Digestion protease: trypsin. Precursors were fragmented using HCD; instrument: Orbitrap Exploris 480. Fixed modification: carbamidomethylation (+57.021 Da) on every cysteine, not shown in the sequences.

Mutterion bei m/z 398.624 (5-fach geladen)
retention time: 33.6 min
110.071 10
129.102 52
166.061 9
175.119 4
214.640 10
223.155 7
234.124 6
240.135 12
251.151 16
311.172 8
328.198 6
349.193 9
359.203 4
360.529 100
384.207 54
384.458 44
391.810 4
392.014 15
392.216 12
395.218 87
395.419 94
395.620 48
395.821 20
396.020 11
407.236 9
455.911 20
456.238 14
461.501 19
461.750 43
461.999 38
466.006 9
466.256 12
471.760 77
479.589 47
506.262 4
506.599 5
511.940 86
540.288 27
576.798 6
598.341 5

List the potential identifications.
KQAKPAGRPFGGPPGDRPR
Match probability: 0.99
Alternatives: none

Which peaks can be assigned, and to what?
395.419 = prec-NH3^5 13C, 395.218 = prec-NH3^5, 511.940 = y15^3, 395.620 = prec-NH3^5 13C2, 479.589 = y14^3, 395.821 = prec-NH3^5 13C3, 455.911 = y13^3, 240.135 = b2-NH3, 214.640 = y3^2, 349.193 = y6^2, 311.172 = b3-NH3, 576.798 = y11^2, 328.198 = b3, 598.341 = b12^2, 175.119 = y1

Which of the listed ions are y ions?
y1, y3, y6, y11, y13, y14 and y15.

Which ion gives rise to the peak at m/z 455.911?
The ion at m/z 455.911 is y13^3, corresponding to the last 13 residues (GRPFGGPPGDRPR), charge 3+.